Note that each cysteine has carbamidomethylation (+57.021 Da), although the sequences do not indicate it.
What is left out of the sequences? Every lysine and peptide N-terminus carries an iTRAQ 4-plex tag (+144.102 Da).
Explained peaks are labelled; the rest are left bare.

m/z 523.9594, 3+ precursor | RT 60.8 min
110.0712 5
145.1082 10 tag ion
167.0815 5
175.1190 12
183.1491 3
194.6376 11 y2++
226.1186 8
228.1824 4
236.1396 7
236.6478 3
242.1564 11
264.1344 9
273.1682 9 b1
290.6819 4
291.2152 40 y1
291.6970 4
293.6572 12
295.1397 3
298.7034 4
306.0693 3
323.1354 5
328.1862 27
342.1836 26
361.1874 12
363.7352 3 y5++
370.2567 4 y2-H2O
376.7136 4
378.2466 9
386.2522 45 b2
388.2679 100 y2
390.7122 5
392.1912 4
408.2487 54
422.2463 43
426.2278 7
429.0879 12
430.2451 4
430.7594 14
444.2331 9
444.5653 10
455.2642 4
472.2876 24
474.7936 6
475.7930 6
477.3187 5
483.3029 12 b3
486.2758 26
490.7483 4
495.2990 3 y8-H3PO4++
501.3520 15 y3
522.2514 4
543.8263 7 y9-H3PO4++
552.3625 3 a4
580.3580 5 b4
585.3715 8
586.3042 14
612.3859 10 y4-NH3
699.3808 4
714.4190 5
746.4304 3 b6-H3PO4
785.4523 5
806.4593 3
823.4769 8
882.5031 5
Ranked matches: {"QLPPPS(+79.97)PQLPK": "99%"}
Mods: phosphorylation on S6 | Theoretical neutral mass: 1568.8571 Da | Mass error: -0.5 ppm | Explained intensity: 37% | Bond coverage: 8 of 10 | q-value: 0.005 | Taxon: Homo sapiens | Observed mass: 1568.856 Da | Order not fixed by the main ion series: P5-S6, P7-Q8

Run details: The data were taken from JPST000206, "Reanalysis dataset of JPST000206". Sample species: Homo sapiens. Sample conditions: strain: HCT116; material: cells; extract: IMAC phosphopeptide enrichment; itraq mix: metastatic clone (116, 117) and non-metastatic parent clone (114, 115). Enzymatic digestion was performed using trypsin. Instrument of acquisition: LTQ Orbitrap Velos.